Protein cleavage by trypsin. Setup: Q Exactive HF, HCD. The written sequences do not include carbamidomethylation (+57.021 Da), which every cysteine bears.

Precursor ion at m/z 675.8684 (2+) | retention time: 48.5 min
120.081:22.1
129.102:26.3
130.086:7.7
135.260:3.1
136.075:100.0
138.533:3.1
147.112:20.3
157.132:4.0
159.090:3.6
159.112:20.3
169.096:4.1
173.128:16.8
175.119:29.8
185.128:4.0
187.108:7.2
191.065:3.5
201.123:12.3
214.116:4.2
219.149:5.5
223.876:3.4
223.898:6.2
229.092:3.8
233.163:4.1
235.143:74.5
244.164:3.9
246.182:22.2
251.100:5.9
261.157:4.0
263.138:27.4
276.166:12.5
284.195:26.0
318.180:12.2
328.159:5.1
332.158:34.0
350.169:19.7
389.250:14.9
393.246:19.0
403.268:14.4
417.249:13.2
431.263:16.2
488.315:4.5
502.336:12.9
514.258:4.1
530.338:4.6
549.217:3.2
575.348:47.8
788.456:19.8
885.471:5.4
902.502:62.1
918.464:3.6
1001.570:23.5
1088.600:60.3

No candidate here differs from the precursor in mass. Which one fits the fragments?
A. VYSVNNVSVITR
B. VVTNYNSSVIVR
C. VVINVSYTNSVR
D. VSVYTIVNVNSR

VYSVNNVSVITR, labeled A.

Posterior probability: 0.99
Fragment matches: 136.075 is Imm-Y, 159.112 is SV-CO internal, 169.096 is SV-H2O internal, 175.119 is y1, 187.108 is SV internal, 214.116 is VN internal, 229.092 is NN internal, 235.143 is a2, 251.100 is YS internal, 263.138 is b2, 276.166 is y2, 328.159 is VNN internal, 332.158 is b3-H2O, 350.169 is b3, 389.250 is y3, 488.315 is y4, 575.348 is y5, 788.456 is y7, 885.471 is y8-NH3, 902.502 is y8, 1001.570 is y9, 1088.600 is y10